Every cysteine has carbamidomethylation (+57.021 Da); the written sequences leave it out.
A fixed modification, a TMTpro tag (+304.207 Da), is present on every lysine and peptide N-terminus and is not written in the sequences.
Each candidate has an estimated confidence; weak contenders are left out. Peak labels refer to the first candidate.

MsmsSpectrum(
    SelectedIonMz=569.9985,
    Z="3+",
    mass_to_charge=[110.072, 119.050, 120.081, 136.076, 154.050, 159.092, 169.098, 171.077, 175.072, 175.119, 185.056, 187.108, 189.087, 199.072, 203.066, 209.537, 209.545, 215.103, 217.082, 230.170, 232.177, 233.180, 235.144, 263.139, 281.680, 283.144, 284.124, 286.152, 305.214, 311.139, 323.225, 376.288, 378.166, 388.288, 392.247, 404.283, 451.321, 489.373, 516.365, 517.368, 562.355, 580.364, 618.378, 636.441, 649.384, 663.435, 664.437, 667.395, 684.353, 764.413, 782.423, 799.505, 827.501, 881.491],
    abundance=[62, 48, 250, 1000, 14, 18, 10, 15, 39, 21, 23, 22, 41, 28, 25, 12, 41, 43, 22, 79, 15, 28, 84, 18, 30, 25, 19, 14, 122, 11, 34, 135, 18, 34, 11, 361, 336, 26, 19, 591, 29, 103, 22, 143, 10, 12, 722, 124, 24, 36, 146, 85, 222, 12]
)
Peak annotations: y1 +K 451.32, y2 +E 580.36, y3 +S 667.40, y4 +D 782.42, y5 +V 881.49, b1 +V 404.28, b2 +L 517.37, b3 +F 664.44, b4 +Y 827.50, y2-H2O 562.36, y2-H2O++ 281.68, y3-H2O 649.38, y4-H2O 764.41, a1 376.29, a2 489.37, a3 636.44, a4 799.51, internal DS-CO 175.07, internal DS-H2O 185.06, internal VD-CO 187.11, internal SE-CO 189.09, internal SE-H2O 199.07, internal DS 203.07, internal VD 215.10, internal SE 217.08, internal YV-CO 235.14, internal YV 263.14, internal FY-CO 283.14, internal FY 311.14, internal YVD 378.17, immonium F 120.08, immonium Y 136.08, tag ion 305.21
Suggested sequence: VLFYVDSEK
Reliability: 0.99
Mods: only the fixed ones; Precursor mass error: -0.2 ppm; Matched intensity: 90%; Bond coverage: 8 of 8; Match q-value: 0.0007; Protein's organism: Homo sapiens; Residues the ladder does not order: none

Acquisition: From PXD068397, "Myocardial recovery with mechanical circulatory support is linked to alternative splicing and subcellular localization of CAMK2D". Sample source (organism): Homo sapiens. Proteolysis: trypsin. The mass spectrometer was Q Exactive HF-X. Note that fragments of known charge are reported as if singly charged.